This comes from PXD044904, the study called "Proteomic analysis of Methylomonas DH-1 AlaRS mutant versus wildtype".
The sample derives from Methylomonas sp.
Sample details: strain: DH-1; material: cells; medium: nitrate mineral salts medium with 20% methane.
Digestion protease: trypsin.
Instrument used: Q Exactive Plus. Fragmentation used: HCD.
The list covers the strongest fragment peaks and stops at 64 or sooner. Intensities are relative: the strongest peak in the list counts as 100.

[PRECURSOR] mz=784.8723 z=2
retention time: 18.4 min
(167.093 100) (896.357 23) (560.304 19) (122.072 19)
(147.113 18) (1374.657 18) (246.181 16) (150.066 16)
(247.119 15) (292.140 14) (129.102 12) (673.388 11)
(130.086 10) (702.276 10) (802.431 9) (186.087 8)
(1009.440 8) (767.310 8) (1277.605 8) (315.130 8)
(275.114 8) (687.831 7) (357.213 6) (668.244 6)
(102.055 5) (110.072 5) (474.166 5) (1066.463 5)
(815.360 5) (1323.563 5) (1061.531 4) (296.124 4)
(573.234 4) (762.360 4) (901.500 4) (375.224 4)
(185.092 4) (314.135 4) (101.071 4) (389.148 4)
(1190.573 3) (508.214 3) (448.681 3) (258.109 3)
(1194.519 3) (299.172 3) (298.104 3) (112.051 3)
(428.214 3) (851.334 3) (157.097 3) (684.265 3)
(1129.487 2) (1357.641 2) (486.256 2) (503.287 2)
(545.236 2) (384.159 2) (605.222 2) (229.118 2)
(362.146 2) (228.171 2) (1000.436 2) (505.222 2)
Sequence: H(cam)PSEC(cam)VEIGQEVK (0.70); (cam)-HPSEC(cam)VEIGQEVK (0.20)
Fragment assignments under the best match: 101.071 [imm(Q)], 102.055 [imm(E)], 110.072 [imm(H)], 129.102 [y1-H2O], 130.086 [y1-NH3], 147.113 [y1], 157.097 [internal PS-CO], 167.093 [a1], 185.092 [internal PS], 186.087 [internal GQ], 228.171 [y2-H2O], 229.118 [internal VE], 246.181 [y2], 258.109 [internal QE], 292.140 [b2], 296.124 [internal PSE-H2O], 299.172 [internal IGQ], 314.135 [internal PSE], 315.130 [internal GQE], 357.213 [y3-H2O], 375.224 [y3], 384.159 [b6++], 389.148 [internal EC(cam)V], 428.214 [internal EIGQ], 448.681 [b7++], 474.166 [internal PSEC(cam)], 486.256 [y4-NH3], 503.287 [y4], 505.222 [b8++], 508.214 [b4], 560.304 [y5], 573.234 [internal PSEC(cam)V], 668.244 [b5], 673.388 [y6], 687.831 [y12++], 702.276 [internal PSEC(cam)VE], 767.310 [b6], 802.431 [y7], 896.357 [b7], 901.500 [y8], 1009.440 [b8], 1061.531 [y9], 1066.463 [b9], 1190.573 [y10], 1194.519 [b10], 1277.605 [y11], 1323.563 [b11], 1357.641 [y12-NH3], 1374.657 [y12]